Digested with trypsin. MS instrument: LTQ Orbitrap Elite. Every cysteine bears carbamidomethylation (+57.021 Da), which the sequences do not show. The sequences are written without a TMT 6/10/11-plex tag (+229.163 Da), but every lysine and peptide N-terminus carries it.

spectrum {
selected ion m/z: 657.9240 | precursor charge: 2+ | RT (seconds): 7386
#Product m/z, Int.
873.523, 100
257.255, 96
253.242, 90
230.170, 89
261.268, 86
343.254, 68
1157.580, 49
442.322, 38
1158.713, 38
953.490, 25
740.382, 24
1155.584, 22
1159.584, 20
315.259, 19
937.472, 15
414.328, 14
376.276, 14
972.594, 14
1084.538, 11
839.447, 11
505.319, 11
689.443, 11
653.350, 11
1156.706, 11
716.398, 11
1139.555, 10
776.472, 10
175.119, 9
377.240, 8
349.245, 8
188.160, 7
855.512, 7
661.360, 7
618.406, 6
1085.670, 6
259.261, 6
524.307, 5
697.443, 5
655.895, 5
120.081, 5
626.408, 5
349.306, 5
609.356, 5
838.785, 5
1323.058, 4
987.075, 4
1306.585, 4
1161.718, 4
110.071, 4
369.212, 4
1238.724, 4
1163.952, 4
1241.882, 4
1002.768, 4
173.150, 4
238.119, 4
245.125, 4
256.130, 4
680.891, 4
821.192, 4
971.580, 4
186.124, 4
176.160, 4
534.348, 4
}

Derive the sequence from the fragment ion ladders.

The 2+ precursor at m/z 657.9240 corresponds to a neutral mass of 1313.833 Da.

y ladder (C-terminus first), start = water + proton (19.018):
y1 376.276: +357.258 = K(+229.16)
y2 505.319: +129.043 = E
y3 618.406: +113.087 = L/I
y4 689.443: +71.037 = A
y5 776.472: +87.029 = S
y6 873.523: +97.051 = P
y7 972.594: +99.071 = V
Delta mass, final y ion to intact peptide (MH+): 342.25 = L/I with the terminal +229.16

The b series is read from the N-terminus and starts from a proton (1.007):
b1 343.254: +342.247 = L/I with the terminal +229.16
b2 442.322: +99.068 = V
b4 626.408: +184.086 = a gap that may be P + S (this step gives no order)
b5 697.443: +71.035 = A
Last b -> MH+ - H2O (whole peptide): 599.39 = a gap of unknown composition

LVPSALEK is the matched peptide, and its calculated mass is 1313.832 Da. The steps do not tell L from I, so the letters chosen there are not shown by the ladders.

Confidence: 99%
Fragment matches: 376.276 -> y(1)+ +K, 505.319 -> y(2)+ +E, 618.406 -> y(3)+ +L, 689.443 -> y(4)+ +A, 776.472 -> y(5)+ +S, 873.523 -> y(6)+ +P, 972.594 -> y(7)+ +V, 343.254 -> b(1)+ +L, 442.322 -> b(2)+ +V, 626.408 -> b(4)+ +PS, 697.443 -> b(5)+ +A, 855.512 -> y(6)-H2O+, 315.259 -> a(1)+, 414.328 -> a(2)+, 238.119 -> int(PSA-H2O), 256.130 -> int(PSA), 369.212 -> int(PSAL), 230.170 -> whole tag